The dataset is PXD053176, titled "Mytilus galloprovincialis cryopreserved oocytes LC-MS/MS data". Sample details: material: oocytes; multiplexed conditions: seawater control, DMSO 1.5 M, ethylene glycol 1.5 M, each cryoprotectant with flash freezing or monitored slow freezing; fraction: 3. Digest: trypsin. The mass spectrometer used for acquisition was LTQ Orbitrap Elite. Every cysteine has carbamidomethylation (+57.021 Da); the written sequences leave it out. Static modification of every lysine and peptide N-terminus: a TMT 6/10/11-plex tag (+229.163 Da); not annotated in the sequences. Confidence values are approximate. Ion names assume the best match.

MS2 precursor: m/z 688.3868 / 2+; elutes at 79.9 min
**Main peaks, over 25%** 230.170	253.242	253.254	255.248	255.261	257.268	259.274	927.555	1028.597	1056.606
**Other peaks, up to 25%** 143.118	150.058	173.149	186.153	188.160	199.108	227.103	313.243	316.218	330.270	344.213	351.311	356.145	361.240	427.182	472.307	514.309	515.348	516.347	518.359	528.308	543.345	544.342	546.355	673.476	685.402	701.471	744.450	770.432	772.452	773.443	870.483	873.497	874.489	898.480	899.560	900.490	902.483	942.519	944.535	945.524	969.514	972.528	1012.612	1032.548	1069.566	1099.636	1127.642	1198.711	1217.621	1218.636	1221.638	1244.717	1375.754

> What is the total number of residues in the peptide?
It has 8 residues.

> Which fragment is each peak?
150.058 y1; 1032.548 y7; 344.213 b1; 701.471 b2; 927.555 b4; 1056.606 b5; 1127.642 b6; 316.218 a1; 673.476 a2; 1375.754 p; 230.170 whole tag

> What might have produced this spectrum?
1. NKPEEAVM (99%)

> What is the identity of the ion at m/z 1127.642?
The signal at m/z 1127.642 is annotated b6: the first 6 residues (NKPEEA), charge 1+.

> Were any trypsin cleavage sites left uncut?
None.

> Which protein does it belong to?
Iron-sulfur cluster assembly enzyme ISCU (MGAL_10B042676, A0A8B6FDW2), residues 153 to 160.